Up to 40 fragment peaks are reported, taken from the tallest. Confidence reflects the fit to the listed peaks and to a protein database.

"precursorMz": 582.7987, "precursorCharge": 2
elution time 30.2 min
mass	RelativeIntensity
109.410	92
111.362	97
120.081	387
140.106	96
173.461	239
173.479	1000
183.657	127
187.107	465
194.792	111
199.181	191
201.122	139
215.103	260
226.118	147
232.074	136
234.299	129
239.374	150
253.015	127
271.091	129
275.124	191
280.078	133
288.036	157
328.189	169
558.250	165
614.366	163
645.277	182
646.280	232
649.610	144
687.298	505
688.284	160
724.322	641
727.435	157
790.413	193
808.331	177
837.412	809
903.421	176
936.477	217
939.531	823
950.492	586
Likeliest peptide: DVILDNNAYK (prob. 0.90)
Modified residues: none
Elemental formula: C51H81N13O18
Monoisotopic mass: 1163.5823 Da
Error: +0.5 ppm
Explained intensity: 29%
Backbone bonds with an ion: 3 of 9
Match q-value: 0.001
Source protein: Uncharacterized protein (SJAG_00843, B6JWR6)
Location: 670-679
Observed mass: 1163.583 Da
Order taken from the database: D1-V2, D5-K10
Ion assignments: y7 (837.412); y6 (724.322); y8 (950.492); a2 (187.107); b2 (215.103); b3 (328.189)

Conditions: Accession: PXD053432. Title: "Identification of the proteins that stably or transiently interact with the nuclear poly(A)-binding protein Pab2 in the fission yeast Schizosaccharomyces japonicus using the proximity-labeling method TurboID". In terms of species, the sample is from Schizosaccharomyces japonicus. Sample conditions: material: vegetative cells; genotype: Pab2-TurboID fusion; treatment: bait: Pab2-TurboID proximity labeling; extract: streptavidin enrichment of biotinylated proteins. Digestion of the proteins employed trypsin. Which instrument and fragmentation? Orbitrap Fusion and HCD.